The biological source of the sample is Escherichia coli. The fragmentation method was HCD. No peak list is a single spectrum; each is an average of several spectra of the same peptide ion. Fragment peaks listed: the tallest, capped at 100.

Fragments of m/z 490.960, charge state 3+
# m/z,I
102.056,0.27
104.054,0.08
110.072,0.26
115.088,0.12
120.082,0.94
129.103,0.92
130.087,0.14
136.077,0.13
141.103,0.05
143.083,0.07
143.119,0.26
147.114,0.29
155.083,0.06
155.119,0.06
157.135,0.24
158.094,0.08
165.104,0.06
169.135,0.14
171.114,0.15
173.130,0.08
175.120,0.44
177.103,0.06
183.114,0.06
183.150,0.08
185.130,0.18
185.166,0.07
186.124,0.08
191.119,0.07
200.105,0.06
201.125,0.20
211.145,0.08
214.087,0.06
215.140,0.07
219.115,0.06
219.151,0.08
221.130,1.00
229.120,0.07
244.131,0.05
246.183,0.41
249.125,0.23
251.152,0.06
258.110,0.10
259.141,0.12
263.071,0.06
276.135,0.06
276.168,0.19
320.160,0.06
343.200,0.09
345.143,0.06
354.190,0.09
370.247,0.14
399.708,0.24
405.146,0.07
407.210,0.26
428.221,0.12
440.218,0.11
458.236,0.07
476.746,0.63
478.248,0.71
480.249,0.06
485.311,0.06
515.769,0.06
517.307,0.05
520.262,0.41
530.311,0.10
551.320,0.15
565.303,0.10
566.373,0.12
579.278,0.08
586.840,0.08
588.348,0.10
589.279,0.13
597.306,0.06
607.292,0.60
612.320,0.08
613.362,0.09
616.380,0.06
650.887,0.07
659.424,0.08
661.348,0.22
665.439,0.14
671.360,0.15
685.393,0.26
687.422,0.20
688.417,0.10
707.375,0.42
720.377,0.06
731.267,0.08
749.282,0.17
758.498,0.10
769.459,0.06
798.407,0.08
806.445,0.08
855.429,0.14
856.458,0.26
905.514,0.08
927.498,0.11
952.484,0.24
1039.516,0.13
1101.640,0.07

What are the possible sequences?
  VAKAPVVVPAGVDVK with a sodium ion in place of a proton (+21.982 Da) (unlocalised): 0.99

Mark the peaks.
y1-H2O (129.10); y1-NH3 (130.09); b3-H2O²⁺ (141.10); a2 (143.12); y1 (147.11); b2 (171.11); y2 (246.18); y7²⁺ (354.19); b4 (370.25); y11²⁺ (551.32); b6 (566.37); y12²⁺ (586.84); y13²⁺ (650.89); b7 (665.44); y7 (707.38); y8 (806.45); y9 (905.51); y11 (1101.64)

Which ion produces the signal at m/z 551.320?
Peak m/z 551.320 -> y11²⁺: the last 11 residues (PVVVPAGVDVK), charge 2+.

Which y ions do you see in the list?
y1, y2, y7, y8, y9, y11, y12 and y13.